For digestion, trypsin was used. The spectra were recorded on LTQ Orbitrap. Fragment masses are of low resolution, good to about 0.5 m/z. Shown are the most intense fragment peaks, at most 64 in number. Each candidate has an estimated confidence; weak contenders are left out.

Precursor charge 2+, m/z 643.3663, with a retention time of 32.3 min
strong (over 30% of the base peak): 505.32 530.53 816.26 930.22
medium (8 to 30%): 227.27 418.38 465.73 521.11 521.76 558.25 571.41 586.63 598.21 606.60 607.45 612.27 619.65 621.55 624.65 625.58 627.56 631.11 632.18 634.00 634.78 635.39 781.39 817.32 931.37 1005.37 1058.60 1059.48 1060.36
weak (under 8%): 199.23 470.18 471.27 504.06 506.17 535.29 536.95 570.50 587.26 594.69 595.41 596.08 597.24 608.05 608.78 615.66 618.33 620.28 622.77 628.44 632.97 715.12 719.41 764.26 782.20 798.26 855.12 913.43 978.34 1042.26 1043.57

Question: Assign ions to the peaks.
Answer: 199.23 a2, 227.27 b2, 465.73 y8 2+, 470.18 b4, 505.32 y4, 506.17 y4 isotope, 530.53 y9 2+, 586.63 y10 2+, 618.33 y5, 719.41 y6, 764.26 b7-NH3, 781.39 b7, 782.20 b7 isotope, 798.26 y7-H2O, 816.26 y7, 817.32 y7 isotope, 913.43 y8-NH3, 930.22 y8, 931.37 y8 isotope, 1005.37 b9, 1059.48 y9, 1060.36 y9 isotope

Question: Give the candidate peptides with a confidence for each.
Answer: LLENPTISHQK[Label:13C(6)] (prob. 99%)